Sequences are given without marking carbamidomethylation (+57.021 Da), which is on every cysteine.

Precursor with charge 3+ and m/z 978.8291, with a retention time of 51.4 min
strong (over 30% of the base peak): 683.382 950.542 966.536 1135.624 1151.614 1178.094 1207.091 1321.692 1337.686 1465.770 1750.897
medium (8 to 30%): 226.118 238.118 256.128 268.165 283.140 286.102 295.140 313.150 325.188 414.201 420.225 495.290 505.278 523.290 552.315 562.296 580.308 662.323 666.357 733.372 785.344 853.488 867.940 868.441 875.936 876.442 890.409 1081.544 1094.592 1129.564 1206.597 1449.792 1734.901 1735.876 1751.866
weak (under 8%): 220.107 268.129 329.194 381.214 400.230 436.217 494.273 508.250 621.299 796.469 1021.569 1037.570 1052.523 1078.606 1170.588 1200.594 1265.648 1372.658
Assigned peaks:
m/z 226.118: internal GPA
m/z 238.118: b3-18
m/z 256.128: b3
m/z 268.165: internal GPI
m/z 283.140: internal GPAG
m/z 286.102: internal P(+15.99)GD
m/z 295.140: b4-18
m/z 313.150: b4
m/z 325.188: internal GPIG
m/z 329.194: y3
m/z 400.230: y4
m/z 414.201: internal P(+15.99)GDK
m/z 420.225: internal PPGPA
m/z 495.290: a6
m/z 505.278: b6-18
m/z 508.250: internal PGPAGQ
m/z 523.290: b6
m/z 552.315: a7
m/z 562.296: b7-18
m/z 580.308: b7
m/z 666.357: y7-17
m/z 683.382: y7
m/z 796.469: y8
m/z 853.488: y9
m/z 875.936: y19^2+
m/z 876.442: y19^2+ isotope
m/z 966.536: y10
m/z 1037.570: y11
m/z 1052.523: y23^2+
m/z 1094.592: y12
m/z 1129.564: y25^2+
m/z 1151.614: y13
m/z 1178.094: y26^2+
m/z 1206.597: y27^2+
m/z 1207.091: y27^2+ isotope
m/z 1337.686: y15
m/z 1465.770: y16
Putative peptide: GPTGPIGPPGPAGQP(+15.99)GDKGEGGAP(+15.99)GLP(+15.99)GIAGPR
Assignment confidence: less likely, 25%
Could also be: GPTGPIGPPGP(+15.99)AGQPGDKGEGGAP(+15.99)GLP(+15.99)GIAGPR, less likely, 20%; GPTGPIGPP(+15.99)GPAGQPGDKGEGGAP(+15.99)GLP(+15.99)GIAGPR, less likely, 20%
Precursor neutral mass: 2933.465 Da

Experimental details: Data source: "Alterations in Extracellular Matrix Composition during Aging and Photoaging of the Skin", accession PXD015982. The sample material stems from Homo sapiens. Recorded for this sample: material: skin, inner arm (sun-protected); extract: insoluble ECM fraction (CNBr digest). Protein digestion was performed with trypsin. Mass spectrometer used: LTQ Orbitrap Velos.